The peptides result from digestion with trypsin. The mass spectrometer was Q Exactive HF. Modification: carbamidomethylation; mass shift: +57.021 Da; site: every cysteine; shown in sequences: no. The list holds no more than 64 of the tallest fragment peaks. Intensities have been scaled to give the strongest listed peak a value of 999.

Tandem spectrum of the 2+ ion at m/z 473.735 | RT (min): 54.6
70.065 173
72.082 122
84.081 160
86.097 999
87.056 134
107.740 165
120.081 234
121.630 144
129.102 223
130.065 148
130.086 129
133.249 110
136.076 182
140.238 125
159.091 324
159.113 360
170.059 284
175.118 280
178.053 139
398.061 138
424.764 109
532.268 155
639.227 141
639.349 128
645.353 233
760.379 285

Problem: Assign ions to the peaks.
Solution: 175.118 -> y1 +R; 532.268 -> y4 +ELD; 645.353 -> y5 +I; 760.379 -> y6 +D; 86.097 -> immonium L/I; 159.091 -> immonium W

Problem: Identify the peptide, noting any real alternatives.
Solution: WDIELDR
Confidence: fairly confident, 95%

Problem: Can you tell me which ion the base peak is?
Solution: The m/z 86.097 peak is immonium L/I, meaning the immonium ion of leucine or isoleucine.